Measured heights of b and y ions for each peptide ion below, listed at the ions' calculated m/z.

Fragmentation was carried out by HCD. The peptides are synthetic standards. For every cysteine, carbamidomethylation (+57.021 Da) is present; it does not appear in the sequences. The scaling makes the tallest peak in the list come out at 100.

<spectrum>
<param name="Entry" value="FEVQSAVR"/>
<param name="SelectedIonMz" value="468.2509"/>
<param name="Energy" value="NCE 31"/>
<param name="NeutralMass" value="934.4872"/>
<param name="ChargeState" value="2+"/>
<mz_array>175.119 274.187 277.118 280.661 330.195 345.224 376.187 432.257 560.315 659.383 788.426</mz_array>
<intensity_array>12.0 3.0 61.0 1.0 2.0 7.0 3.0 41.0 55.0 100.0 25.0</intensity_array>
<annotation>"y1" "y2" "b2" "y5++" "y6++" "y3" "b3" "y4" "y5" "y6" "y7"</annotation>
</spectrum>

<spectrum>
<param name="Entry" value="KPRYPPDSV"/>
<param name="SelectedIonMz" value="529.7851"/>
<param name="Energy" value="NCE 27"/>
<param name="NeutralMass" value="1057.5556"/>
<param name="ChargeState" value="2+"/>
<mz_array>118.086 205.118 370.216 427.730 465.738 471.246 514.251 545.319 642.372 677.314 833.415 854.452 930.468 941.484</mz_array>
<intensity_array>9.3 31.5 9.3 100.0 9.3 66.7 22.2 14.8 11.1 9.3 14.8 46.3 94.4 11.1</intensity_array>
<annotation>"y1" "y2" "b6++" "b7++" "y8++" "b8++" "y5" "b4" "b5" "y6" "y7" "b7" "y8" "b8"</annotation>
</spectrum>

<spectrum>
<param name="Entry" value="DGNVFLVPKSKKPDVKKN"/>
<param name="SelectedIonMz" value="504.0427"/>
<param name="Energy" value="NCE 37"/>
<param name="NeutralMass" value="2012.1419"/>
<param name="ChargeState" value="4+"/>
<mz_array>133.061 173.056 244.663 261.156 287.099 350.703 386.167 389.251 414.751 423.594 456.617 488.319 494.312 522.314 543.335 576.357 586.362 603.346 634.888 684.422 700.399 740.964 814.498 828.494 956.589 1043.621 1268.769</mz_array>
<intensity_array>15.0 20.0 4.0 59.0 23.0 21.0 5.0 11.0 5.0 47.0 8.0 13.0 4.0 16.0 5.0 3.0 9.0 4.0 100.0 25.0 24.0 10.0 8.0 7.0 3.0 12.0 7.0</intensity_array>
<annotation>"y1" "b2" "y4++" "y2" "b3" "y6++" "b4" "y3" "y7++" "y11+++" "y12+++" "y4" "y13+++" "y9++" "y14+++" "y15+++" "y10++" "y5" "y11++" "y12++" "y6" "y13++" "y14++" "y7" "y8" "y9" "y11"</annotation>
</spectrum>

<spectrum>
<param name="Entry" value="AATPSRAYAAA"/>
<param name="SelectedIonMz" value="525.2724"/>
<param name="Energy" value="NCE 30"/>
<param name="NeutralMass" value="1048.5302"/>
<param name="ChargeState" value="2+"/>
<mz_array>143.081 161.092 244.129 403.711 409.711 445.230 454.235 480.749 709.363 806.416 818.416 889.453 907.463</mz_array>
<intensity_array>32.0 38.0 26.0 47.0 9.0 24.0 9.0 7.0 9.0 100.0 16.0 27.0 16.0</intensity_array>
<annotation>"b2" "y2" "b3" "y8++" "b8++" "b9++" "y9++" "b10++" "y7" "y8" "b8" "b9" "y9"</annotation>
</spectrum>

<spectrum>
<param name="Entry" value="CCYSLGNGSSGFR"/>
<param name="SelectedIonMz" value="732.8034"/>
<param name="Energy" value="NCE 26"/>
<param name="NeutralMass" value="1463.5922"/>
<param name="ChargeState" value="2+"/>
<mz_array>175.119 321.069 379.209 466.241 484.132 553.273 571.164 610.294 652.788 781.359 894.443 981.475 1144.538</mz_array>
<intensity_array>9.0 62.0 3.0 13.0 29.0 4.0 22.0 21.0 4.0 100.0 48.0 74.0 64.0</intensity_array>
<annotation>"y1" "b2" "y3" "y4" "b3" "y5" "b4" "y6" "y12++" "y8" "y9" "y10" "y11"</annotation>
</spectrum>

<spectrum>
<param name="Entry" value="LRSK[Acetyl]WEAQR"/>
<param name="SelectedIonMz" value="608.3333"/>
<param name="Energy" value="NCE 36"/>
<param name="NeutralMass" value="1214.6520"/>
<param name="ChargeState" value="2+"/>
<mz_array>175.119 270.192 303.178 374.215 421.730 503.257 527.330 551.791 689.337 713.409 842.452 859.442 913.489 946.474 1041.548</mz_array>
<intensity_array>100.0 14.0 6.0 39.0 5.0 24.0 22.0 7.0 37.0 14.0 63.0 16.0 21.0 69.0 25.0</intensity_array>
<annotation>"y1" "b2" "y2" "y3" "b6++" "y4" "b4" "y8++" "y5" "b5" "b6" "y6" "b7" "y7" "b8"</annotation>
</spectrum>

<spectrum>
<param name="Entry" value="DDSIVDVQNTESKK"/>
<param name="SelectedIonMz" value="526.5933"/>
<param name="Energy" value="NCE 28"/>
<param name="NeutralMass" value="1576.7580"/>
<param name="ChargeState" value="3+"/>
<mz_array>147.113 231.061 275.208 318.093 362.240 417.719 431.177 467.254 491.282 524.767 574.301 592.330 630.843 674.359 706.373 731.873 834.432 933.500 1048.527 1147.595</mz_array>
<intensity_array>5.0 33.0 1.0 14.0 4.0 2.0 1.0 16.0 2.0 27.0 100.0 5.0 27.0 72.0 13.0 8.0 14.0 6.0 16.0 7.0</intensity_array>
<annotation>"y1" "b2" "y2" "b3" "y3" "y7++" "b4" "y8++" "y4" "y9++" "y10++" "y5" "y11++" "y12++" "y6" "y13++" "y7" "y8" "y9" "y10"</annotation>
</spectrum>

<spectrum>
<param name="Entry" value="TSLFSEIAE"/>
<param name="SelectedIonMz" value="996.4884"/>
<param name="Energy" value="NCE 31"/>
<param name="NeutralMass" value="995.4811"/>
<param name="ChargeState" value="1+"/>
<mz_array>148.060 189.087 219.098 302.171 332.182 449.239 536.271 665.314</mz_array>
<intensity_array>20.8 29.2 27.1 89.6 27.1 100.0 27.1 85.4</intensity_array>
<annotation>"y1" "b2" "y2" "b3" "y3" "b4" "b5" "b6"</annotation>
</spectrum>

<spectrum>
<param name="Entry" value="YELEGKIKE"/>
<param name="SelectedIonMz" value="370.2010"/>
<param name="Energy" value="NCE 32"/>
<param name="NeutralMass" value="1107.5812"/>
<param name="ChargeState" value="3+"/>
<mz_array>148.060 276.155 287.682 293.113 389.239 408.745 517.334 574.356 703.398 816.483</mz_array>
<intensity_array>63.0 100.0 13.0 39.0 45.0 21.0 17.0 90.0 87.0 6.0</intensity_array>
<annotation>"y1" "y2" "y5++" "b2" "y3" "y7++" "y4" "y5" "y6" "y7"</annotation>
</spectrum>

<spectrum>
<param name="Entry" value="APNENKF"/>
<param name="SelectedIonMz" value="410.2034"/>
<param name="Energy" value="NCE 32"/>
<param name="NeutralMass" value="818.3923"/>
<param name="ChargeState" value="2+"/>
<mz_array>166.086 169.097 283.140 294.181 374.685 408.224 412.183 537.267 651.310 748.362</mz_array>
<intensity_array>41.0 19.0 6.0 22.0 100.0 22.0 4.0 14.0 61.0 13.0</intensity_array>
<annotation>"y1" "b2" "b3" "y2" "y6++" "y3" "b4" "y4" "y5" "y6"</annotation>
</spectrum>

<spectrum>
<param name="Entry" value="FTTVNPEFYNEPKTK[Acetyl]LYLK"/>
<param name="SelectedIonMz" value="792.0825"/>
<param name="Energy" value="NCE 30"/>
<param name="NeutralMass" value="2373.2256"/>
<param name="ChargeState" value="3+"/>
<mz_array>147.113 249.123 260.197 350.171 423.260 449.239 516.826 536.344 563.282 638.369 706.450 719.901 793.435 807.497 857.956 906.483 963.504 1013.038 1032.645 1063.562 1114.086 1114.567 1161.688 1275.731 1438.794 1585.862 1811.958</mz_array>
<intensity_array>8.0 14.0 8.0 5.0 8.0 1.0 6.0 3.0 4.0 3.0 2.0 6.0 18.0 5.0 7.0 100.0 47.0 10.0 25.0 12.0 2.0 3.0 5.0 10.0 9.0 3.0 1.0</intensity_array>
<annotation>"y1" "b2" "y2" "b3" "y3" "b4" "y8++" "y4" "b5" "y10++" "y5" "y11++" "y12++" "y6" "y13++" "y14++" "y15++" "y16++" "y8" "y17++" "y18++" "b18++" "y9" "y10" "y11" "y12" "y14"</annotation>
</spectrum>

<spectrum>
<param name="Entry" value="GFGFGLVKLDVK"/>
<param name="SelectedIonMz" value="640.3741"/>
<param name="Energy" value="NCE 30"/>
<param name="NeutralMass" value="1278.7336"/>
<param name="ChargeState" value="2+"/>
<mz_array>147.113 205.097 246.181 262.119 361.208 436.284 466.208 474.292 509.818 517.787 538.329 579.293 602.387 678.361 701.456 814.540 871.561 919.540 1034.567 1075.651</mz_array>
<intensity_array>74.0 28.0 100.0 32.0 11.0 9.0 6.0 13.0 7.0 7.0 26.0 11.0 24.0 8.0 30.0 14.0 63.0 16.0 81.0 13.0</intensity_array>
<annotation>"y1" "b2" "y2" "b3" "y3" "y8++" "b5" "y4" "y9++" "b10++" "y10++" "b6" "y5" "b7" "y6" "y7" "y8" "b9" "b10" "y10"</annotation>
</spectrum>

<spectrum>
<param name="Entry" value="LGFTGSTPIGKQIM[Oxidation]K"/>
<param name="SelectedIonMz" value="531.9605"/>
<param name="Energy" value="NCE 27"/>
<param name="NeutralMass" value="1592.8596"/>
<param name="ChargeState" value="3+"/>
<mz_array>171.113 294.148 318.181 360.707 407.232 419.229 465.776 516.299 535.291 559.816 588.326 638.850 663.386 712.384 720.407 740.895 833.491 930.544 1031.592 1175.645</mz_array>
<intensity_array>19.0 5.0 8.0 1.0 1.0 5.0 16.0 6.0 3.0 7.0 72.0 92.0 1.0 50.0 7.0 100.0 1.0 16.0 1.0 1.0</intensity_array>
<annotation>"b2" "y2" "b3" "y6++" "y3" "b4" "y8++" "y9++" "y4" "y10++" "y11++" "y12++" "y5" "y13++" "y6" "y14++" "y7" "y8" "y9" "y11"</annotation>
</spectrum>

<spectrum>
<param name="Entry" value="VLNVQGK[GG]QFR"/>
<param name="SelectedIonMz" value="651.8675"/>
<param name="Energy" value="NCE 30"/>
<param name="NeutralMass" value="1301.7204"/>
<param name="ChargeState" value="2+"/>
<mz_array>175.119 213.160 322.187 327.203 426.271 439.236 450.246 488.770 545.791 554.330 602.333 692.384 749.405 877.464 976.532 1090.575 1203.659</mz_array>
<intensity_array>10.0 30.0 8.0 58.0 10.0 5.0 12.0 11.0 21.0 3.0 12.0 10.0 83.0 100.0 42.0 54.0 2.0</intensity_array>
<annotation>"y1" "b2" "y2" "b3" "b4" "y6++" "y3" "y7++" "y8++" "b5" "y9++" "y4" "y5" "y6" "y7" "y8" "y9"</annotation>
</spectrum>